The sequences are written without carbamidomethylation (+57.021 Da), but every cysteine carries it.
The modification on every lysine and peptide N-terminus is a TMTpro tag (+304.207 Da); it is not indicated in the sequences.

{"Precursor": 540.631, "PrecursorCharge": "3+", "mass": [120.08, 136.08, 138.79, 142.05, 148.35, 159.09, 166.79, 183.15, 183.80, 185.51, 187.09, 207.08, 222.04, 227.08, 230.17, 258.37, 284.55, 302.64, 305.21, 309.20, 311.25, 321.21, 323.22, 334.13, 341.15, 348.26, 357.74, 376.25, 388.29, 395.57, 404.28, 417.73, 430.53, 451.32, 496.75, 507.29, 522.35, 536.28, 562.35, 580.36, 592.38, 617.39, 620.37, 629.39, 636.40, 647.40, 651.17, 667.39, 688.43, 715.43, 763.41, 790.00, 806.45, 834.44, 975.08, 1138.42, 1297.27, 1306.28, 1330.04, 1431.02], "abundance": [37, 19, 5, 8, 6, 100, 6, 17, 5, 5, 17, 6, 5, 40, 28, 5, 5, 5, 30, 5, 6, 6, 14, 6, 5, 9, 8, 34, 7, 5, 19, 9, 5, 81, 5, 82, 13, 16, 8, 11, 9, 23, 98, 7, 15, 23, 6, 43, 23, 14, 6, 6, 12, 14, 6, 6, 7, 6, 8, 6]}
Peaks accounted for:
* 451.32 = y1 +K
* 580.36 = y2 +E
* 667.39 = y3 +S
* 376.25 = b1 +A
* 507.29 = b2 +M
* 620.37 = b3 +L
* 806.45 = b4 +W
* 562.35 = y2-H2O
* 348.26 = a1
* 592.38 = a3
* 159.09 = imm W
* 305.21 = whole tag
Assignment: AMLWM[Oxidation]SEK
Posterior probability: 0.99
Alternatives: none close
Modified residues: oxidation on M5; Molecular formula: C60[13C]14H120N12[15N]4O19S2; Cleavages seen: 7 of 7; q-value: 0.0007; Taxon: Rattus norvegicus; Stretches of unproven order: none

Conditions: Source organism: Rattus norvegicus. The sample: material: primary neurons. Digestion was done with trypsin. The mass spectrometer used for acquisition was Orbitrap Exploris 480. Fragment peaks have been charge-reduced to 1+ wherever their charge could be determined.